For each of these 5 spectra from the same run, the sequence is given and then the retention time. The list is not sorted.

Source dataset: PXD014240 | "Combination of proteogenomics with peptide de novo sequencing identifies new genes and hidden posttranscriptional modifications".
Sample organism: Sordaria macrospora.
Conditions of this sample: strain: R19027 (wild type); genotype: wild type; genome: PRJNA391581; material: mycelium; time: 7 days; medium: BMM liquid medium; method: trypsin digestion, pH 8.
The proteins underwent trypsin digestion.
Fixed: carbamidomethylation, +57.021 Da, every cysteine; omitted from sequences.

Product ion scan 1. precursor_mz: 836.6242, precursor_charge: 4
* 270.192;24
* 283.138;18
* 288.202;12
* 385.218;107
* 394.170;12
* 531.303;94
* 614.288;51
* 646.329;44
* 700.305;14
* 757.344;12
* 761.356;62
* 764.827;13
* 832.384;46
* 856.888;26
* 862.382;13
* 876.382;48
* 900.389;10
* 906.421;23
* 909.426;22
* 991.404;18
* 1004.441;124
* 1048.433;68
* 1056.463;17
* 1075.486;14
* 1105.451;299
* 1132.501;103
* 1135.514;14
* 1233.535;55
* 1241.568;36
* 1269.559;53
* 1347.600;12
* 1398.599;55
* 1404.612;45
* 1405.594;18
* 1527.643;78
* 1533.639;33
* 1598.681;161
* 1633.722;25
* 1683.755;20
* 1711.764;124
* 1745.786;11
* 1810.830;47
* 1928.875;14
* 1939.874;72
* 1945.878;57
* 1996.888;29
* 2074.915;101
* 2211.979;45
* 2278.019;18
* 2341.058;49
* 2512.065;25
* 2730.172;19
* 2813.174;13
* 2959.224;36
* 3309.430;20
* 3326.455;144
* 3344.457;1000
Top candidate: RLN(deam)NDFAGDAGHEEALVEGNKGGDDDDGWLR - 0.95
Assignments:
* 270.192;24 "b2"
* 283.138;18 "unassigned"
* 288.202;12 "y2"
* 385.218;107 "b3"
* 394.170;12 "unassigned"
* 531.303;94 "y4"
* 614.288;51 "b5"
* 646.329;44 "y5"
* 700.305;14 "unassigned"
* 757.344;12 "unassigned"
* 761.356;62 "b6"
* 764.827;13 "unassigned"
* 832.384;46 "b7"
* 856.888;26 "unassigned"
* 862.382;13 "unassigned"
* 876.382;48 "y7"
* 900.389;10 "unassigned"
* 906.421;23 "unassigned"
* 909.426;22 "unassigned"
* 991.404;18 "y8"
* 1004.441;124 "b9"
* 1048.433;68 "y9"
* 1056.463;17 "unassigned"
* 1075.486;14 "b10"
* 1105.451;299 "y10"
* 1132.501;103 "b11"
* 1135.514;14 "unassigned"
* 1233.535;55 "y11"
* 1241.568;36 "a12"
* 1269.559;53 "b12"
* 1347.600;12 "y12"
* 1398.599;55 "b13"
* 1404.612;45 "y13"
* 1405.594;18 "unassigned"
* 1527.643;78 "b14"
* 1533.639;33 "y14"
* 1598.681;161 "b15"
* 1633.722;25 "unassigned"
* 1683.755;20 "unassigned"
* 1711.764;124 "b16"
* 1745.786;11 "y16"
* 1810.830;47 "b17"
* 1928.875;14 "y18-17"
* 1939.874;72 "b18"
* 1945.878;57 "y18"
* 1996.888;29 "b19"
* 2074.915;101 "y19"
* 2211.979;45 "y20"
* 2278.019;18 "b22-18"
* 2341.058;49 "unassigned"
* 2512.065;25 "y24"
* 2730.172;19 "y26"
* 2813.174;13 "b27"
* 2959.224;36 "unassigned"
* 3309.430;20 "unassigned"
* 3326.455;144 "unassigned"
* 3344.457;1000 "unassigned"
RT: 51.5 min

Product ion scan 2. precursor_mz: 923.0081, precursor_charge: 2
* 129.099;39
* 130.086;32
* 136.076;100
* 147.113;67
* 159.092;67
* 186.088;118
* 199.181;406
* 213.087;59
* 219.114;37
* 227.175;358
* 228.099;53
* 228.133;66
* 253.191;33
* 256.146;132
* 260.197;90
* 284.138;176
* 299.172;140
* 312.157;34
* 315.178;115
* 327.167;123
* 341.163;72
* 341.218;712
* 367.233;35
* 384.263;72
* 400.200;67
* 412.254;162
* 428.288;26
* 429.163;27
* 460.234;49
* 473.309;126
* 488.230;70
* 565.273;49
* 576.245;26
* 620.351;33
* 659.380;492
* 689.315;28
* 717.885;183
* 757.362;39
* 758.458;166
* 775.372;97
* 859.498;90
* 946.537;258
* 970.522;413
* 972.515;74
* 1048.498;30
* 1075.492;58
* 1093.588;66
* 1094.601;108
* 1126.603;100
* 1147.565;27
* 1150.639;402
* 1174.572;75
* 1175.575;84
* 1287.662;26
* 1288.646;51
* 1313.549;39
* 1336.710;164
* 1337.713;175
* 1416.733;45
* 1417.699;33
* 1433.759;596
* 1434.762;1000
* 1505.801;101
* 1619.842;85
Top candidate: LINAPWGFSTVWNVIK - 0.99
Assignments:
* 129.099;39 "unassigned"
* 130.086;32 "y1-17"
* 136.076;100 "unassigned"
* 147.113;67 "y1"
* 159.092;67 "Imm-W"
* 186.088;118 "NA internal"
* 199.181;406 "a2"
* 213.087;59 "unassigned"
* 219.114;37 "unassigned"
* 227.175;358 "b2"
* 228.099;53 "unassigned"
* 228.133;66 "IN internal"
* 253.191;33 "unassigned"
* 256.146;132 "PW-28 internal"
* 260.197;90 "y2"
* 284.138;176 "PW internal"
* 299.172;140 "INA internal"
* 312.157;34 "unassigned"
* 315.178;115 "unassigned"
* 327.167;123 "unassigned"
* 341.163;72 "PWG internal"
* 341.218;712 "b3"
* 367.233;35 "unassigned"
* 384.263;72 "a4"
* 400.200;67 "VWN internal"
* 412.254;162 "b4"
* 428.288;26 "unassigned"
* 429.163;27 "unassigned"
* 460.234;49 "unassigned"
* 473.309;126 "y4"
* 488.230;70 "PWGF internal"
* 565.273;49 "unassigned"
* 576.245;26 "unassigned"
* 620.351;33 "unassigned"
* 659.380;492 "unassigned"
* 689.315;28 "unassigned"
* 717.885;183 "unassigned"
* 757.362;39 "unassigned"
* 758.458;166 "y6"
* 775.372;97 "unassigned"
* 859.498;90 "y7"
* 946.537;258 "y8"
* 970.522;413 "unassigned"
* 972.515;74 "unassigned"
* 1048.498;30 "unassigned"
* 1075.492;58 "unassigned"
* 1093.588;66 "unassigned"
* 1094.601;108 "unassigned"
* 1126.603;100 "unassigned"
* 1147.565;27 "unassigned"
* 1150.639;402 "y10"
* 1174.572;75 "unassigned"
* 1175.575;84 "unassigned"
* 1287.662;26 "unassigned"
* 1288.646;51 "unassigned"
* 1313.549;39 "unassigned"
* 1336.710;164 "y11"
* 1337.713;175 "y11+i"
* 1416.733;45 "y12-17"
* 1417.699;33 "unassigned"
* 1433.759;596 "y12"
* 1434.762;1000 "y12+i"
* 1505.801;101 "unassigned"
* 1619.842;85 "unassigned"
RT: 98.9 min

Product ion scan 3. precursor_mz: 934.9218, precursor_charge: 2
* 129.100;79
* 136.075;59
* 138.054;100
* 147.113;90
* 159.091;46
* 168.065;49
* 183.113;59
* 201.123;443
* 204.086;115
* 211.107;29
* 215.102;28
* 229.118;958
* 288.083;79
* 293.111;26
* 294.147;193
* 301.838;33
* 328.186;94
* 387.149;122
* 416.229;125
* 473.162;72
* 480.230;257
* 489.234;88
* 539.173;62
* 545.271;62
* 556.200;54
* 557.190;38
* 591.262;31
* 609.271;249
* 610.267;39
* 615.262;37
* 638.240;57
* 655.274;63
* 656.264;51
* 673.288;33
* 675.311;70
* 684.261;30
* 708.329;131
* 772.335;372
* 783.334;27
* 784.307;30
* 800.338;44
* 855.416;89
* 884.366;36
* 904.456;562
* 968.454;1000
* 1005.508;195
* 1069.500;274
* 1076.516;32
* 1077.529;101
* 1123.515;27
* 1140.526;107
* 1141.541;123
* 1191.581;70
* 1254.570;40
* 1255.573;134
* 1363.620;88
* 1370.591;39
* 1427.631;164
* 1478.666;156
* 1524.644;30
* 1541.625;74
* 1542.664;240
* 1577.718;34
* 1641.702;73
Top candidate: VEVNGDN(deam)ATPVYEWM(ox)K - 0.85
Assignments:
* 129.100;79 "unassigned"
* 136.075;59 "Imm-Y"
* 138.054;100 "unassigned"
* 147.113;90 "y1"
* 159.091;46 "Imm-W"
* 168.065;49 "unassigned"
* 183.113;59 "unassigned"
* 201.123;443 "a2"
* 204.086;115 "unassigned"
* 211.107;29 "b2-18"
* 215.102;28 "unassigned"
* 229.118;958 "b2"
* 288.083;79 "GDN(deam) internal"
* 293.111;26 "YE internal"
* 294.147;193 "y2"
* 301.838;33 "unassigned"
* 328.186;94 "b3"
* 387.149;122 "unassigned"
* 416.229;125 "y3-64"
* 473.162;72 "unassigned"
* 480.230;257 "y3"
* 489.234;88 "PVYE internal"
* 539.173;62 "unassigned"
* 545.271;62 "y4-64"
* 556.200;54 "unassigned"
* 557.190;38 "unassigned"
* 591.262;31 "y4-18"
* 609.271;249 "y4"
* 610.267;39 "unassigned"
* 615.262;37 "unassigned"
* 638.240;57 "unassigned"
* 655.274;63 "unassigned"
* 656.264;51 "unassigned"
* 673.288;33 "unassigned"
* 675.311;70 "PVYEW internal"
* 684.261;30 "unassigned"
* 708.329;131 "unassigned"
* 772.335;372 "y5"
* 783.334;27 "unassigned"
* 784.307;30 "unassigned"
* 800.338;44 "b8"
* 855.416;89 "unassigned"
* 884.366;36 "b9-17"
* 904.456;562 "y7-64"
* 968.454;1000 "y7"
* 1005.508;195 "y8-64"
* 1069.500;274 "y8"
* 1076.516;32 "unassigned"
* 1077.529;101 "unassigned"
* 1123.515;27 "y9-17"
* 1140.526;107 "y9"
* 1141.541;123 "unassigned"
* 1191.581;70 "unassigned"
* 1254.570;40 "unassigned"
* 1255.573;134 "y10"
* 1363.620;88 "y12-64"
* 1370.591;39 "y11"
* 1427.631;164 "y12"
* 1478.666;156 "unassigned"
* 1524.644;30 "y13-17"
* 1541.625;74 "unassigned"
* 1542.664;240 "unassigned"
* 1577.718;34 "unassigned"
* 1641.702;73 "unassigned"
RT: 53.7 min

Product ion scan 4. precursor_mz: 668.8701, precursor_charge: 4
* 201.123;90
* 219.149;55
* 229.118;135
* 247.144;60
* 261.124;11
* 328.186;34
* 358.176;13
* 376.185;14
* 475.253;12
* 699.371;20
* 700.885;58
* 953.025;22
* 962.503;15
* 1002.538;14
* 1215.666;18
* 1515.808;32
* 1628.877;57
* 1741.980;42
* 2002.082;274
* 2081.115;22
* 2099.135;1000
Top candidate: VEVFVPPYLLN(deam)GKPRPSFTLQNR - 0.98
Assignments:
* 201.123;90 "a2"
* 219.149;55 "VF-28 internal"
* 229.118;135 "b2"
* 247.144;60 "VF internal"
* 261.124;11 "PY internal"
* 328.186;34 "b3"
* 358.176;13 "PPY internal"
* 376.185;14 "EVF internal"
* 475.253;12 "b4"
* 699.371;20 "PPYLLN(deam) internal"
* 700.885;58 "y12^2"
* 953.025;22 "y16^2"
* 962.503;15 "y8"
* 1002.538;14 "unassigned"
* 1215.666;18 "y10"
* 1515.808;32 "y13"
* 1628.877;57 "y14"
* 1741.980;42 "y15"
* 2002.082;274 "y17"
* 2081.115;22 "y18-18"
* 2099.135;1000 "y18"
RT: 71.6 min

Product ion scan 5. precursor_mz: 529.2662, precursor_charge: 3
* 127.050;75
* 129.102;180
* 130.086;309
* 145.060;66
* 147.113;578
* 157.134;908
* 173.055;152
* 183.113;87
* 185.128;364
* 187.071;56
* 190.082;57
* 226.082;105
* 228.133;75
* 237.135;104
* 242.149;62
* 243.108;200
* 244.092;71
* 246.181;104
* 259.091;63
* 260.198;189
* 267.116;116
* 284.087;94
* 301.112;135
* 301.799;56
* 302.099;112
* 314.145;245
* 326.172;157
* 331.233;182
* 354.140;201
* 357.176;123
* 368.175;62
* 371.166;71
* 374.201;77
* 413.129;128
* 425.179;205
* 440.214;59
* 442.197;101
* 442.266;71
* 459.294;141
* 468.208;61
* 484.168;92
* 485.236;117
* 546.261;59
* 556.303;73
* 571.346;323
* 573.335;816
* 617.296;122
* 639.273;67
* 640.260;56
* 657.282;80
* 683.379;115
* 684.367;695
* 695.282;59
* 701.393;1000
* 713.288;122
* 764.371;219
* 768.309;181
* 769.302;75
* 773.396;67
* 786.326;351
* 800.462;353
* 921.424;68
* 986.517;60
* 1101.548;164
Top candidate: ALGDQN(deam)GEVQNQAIK - 0.98
Assignments:
* 127.050;75 "unassigned"
* 129.102;180 "y1-18"
* 130.086;309 "y1-17"
* 145.060;66 "GD-28 internal"
* 147.113;578 "y1"
* 157.134;908 "a2"
* 173.055;152 "GD internal"
* 183.113;87 "unassigned"
* 185.128;364 "b2"
* 187.071;56 "GE internal"
* 190.082;57 "unassigned"
* 226.082;105 "unassigned"
* 228.133;75 "VQ internal"
* 237.135;104 "unassigned"
* 242.149;62 "b3"
* 243.108;200 "QN internal"
* 244.092;71 "DQ internal"
* 246.181;104 "unassigned"
* 259.091;63 "unassigned"
* 260.198;189 "y2"
* 267.116;116 "unassigned"
* 284.087;94 "N(deam)GE-18 internal"
* 301.112;135 "GDQ internal"
* 301.799;56 "unassigned"
* 302.099;112 "N(deam)GE internal"
* 314.145;245 "NQA internal"
* 326.172;157 "unassigned"
* 331.233;182 "y3"
* 354.140;201 "unassigned"
* 357.176;123 "b4"
* 368.175;62 "unassigned"
* 371.166;71 "QNQ internal"
* 374.201;77 "unassigned"
* 413.129;128 "unassigned"
* 425.179;205 "unassigned"
* 440.214;59 "unassigned"
* 442.197;101 "unassigned"
* 442.266;71 "y4-17"
* 459.294;141 "y4"
* 468.208;61 "b5-17"
* 484.168;92 "unassigned"
* 485.236;117 "b5"
* 546.261;59 "unassigned"
* 556.303;73 "y5-17"
* 571.346;323 "unassigned"
* 573.335;816 "y5"
* 617.296;122 "unassigned"
* 639.273;67 "b7-18"
* 640.260;56 "b7-17"
* 657.282;80 "b7"
* 683.379;115 "unassigned"
* 684.367;695 "y6-17"
* 695.282;59 "unassigned"
* 701.393;1000 "y6"
* 713.288;122 "unassigned"
* 764.371;219 "unassigned"
* 768.309;181 "b8-18"
* 769.302;75 "b8-17"
* 773.396;67 "unassigned"
* 786.326;351 "b8"
* 800.462;353 "y7"
* 921.424;68 "unassigned"
* 986.517;60 "y9"
* 1101.548;164 "y10"
RT: 26.1 min